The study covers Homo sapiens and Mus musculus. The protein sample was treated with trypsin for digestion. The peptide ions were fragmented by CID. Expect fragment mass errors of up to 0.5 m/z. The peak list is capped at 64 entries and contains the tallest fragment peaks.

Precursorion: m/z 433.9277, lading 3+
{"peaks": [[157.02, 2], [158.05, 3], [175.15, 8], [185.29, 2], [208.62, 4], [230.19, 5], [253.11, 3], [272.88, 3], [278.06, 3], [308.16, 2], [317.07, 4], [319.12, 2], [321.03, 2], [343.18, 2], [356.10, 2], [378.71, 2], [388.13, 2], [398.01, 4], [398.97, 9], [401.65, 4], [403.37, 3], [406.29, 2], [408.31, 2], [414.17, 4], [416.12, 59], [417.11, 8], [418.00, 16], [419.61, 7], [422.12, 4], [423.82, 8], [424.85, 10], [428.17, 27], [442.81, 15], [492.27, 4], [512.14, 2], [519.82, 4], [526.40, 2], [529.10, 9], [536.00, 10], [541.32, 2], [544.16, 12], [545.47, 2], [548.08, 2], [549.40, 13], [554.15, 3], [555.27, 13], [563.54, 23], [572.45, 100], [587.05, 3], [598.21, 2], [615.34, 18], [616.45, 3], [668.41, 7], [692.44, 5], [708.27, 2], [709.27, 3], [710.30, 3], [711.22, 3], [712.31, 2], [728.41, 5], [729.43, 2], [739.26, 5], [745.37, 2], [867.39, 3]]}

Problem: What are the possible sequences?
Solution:
- [+229.1629]-SVQALRPGSR, probability 0.99

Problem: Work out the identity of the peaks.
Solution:
572.45  y5
416.12  y4
428.17  p-18^3+
563.54  b9^2+
615.34  b4
442.81  y8^2+ or b6^2+
555.27  y5-17 or b9-17^2+
544.16  b3
175.15  y1
417.11  y4 isotope
728.41  b5
492.27  y9^2+
317.07  b1
519.82  b8^2+
616.45  b4 isotope
319.12  y3
343.18  y6^2+
729.43  b5 isotope